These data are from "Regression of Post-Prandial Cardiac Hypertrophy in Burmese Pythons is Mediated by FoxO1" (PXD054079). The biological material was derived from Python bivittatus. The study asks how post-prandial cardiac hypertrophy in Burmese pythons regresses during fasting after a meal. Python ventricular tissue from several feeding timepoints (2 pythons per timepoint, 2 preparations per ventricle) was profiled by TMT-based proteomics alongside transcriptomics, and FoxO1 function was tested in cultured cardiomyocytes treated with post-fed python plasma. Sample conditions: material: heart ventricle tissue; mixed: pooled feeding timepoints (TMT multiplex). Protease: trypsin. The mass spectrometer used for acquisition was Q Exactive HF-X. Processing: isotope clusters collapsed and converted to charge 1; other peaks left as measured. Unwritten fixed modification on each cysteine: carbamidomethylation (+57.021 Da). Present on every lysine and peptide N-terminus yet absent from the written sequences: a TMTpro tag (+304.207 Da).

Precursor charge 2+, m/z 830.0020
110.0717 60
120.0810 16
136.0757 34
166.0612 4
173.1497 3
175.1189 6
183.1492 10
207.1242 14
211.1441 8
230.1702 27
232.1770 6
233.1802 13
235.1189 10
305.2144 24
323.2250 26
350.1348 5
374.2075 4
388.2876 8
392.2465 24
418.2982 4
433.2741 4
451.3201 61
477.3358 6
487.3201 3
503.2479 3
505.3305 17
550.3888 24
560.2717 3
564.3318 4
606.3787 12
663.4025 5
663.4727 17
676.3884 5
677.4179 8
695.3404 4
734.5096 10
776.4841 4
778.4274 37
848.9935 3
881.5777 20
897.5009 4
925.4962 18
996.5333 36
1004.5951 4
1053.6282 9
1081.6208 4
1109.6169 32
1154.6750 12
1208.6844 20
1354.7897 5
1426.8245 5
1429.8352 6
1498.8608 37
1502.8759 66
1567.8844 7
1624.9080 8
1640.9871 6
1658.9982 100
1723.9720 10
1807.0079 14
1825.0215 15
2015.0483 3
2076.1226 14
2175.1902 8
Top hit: SITGDFALVK
Probability correct: 0.99
PTMs: only the fixed ones
Monoisotopic mass: 1657.9900 Da
Share of listed intensity explained: 51%
Bonds covered: 9 of 9
Protein: Succinyl-CoA:3-ketoacid-coenzyme A transferase (OXCT1, A0A9F2KWL1)
Residues: 213-222
Protein's organism: Python bivittatus
Precursor neutral mass: 1657.989 Da
Residues whose order the peaks leave open: none
Assignments:
451.32	y1
550.39	y2
663.47	y3
734.51	y4
881.58	y5
1053.63	y7
1154.68	y8
392.25	b1
505.33	b2
606.38	b3
663.40	b4
778.43	b5
925.50	b6
996.53	b7
1109.62	b8
1208.68	b9
487.32	b2-H2O
477.34	a2
897.50	a6
1081.62	a8
1659.00	precursor
120.08	imm F
305.21	whole tag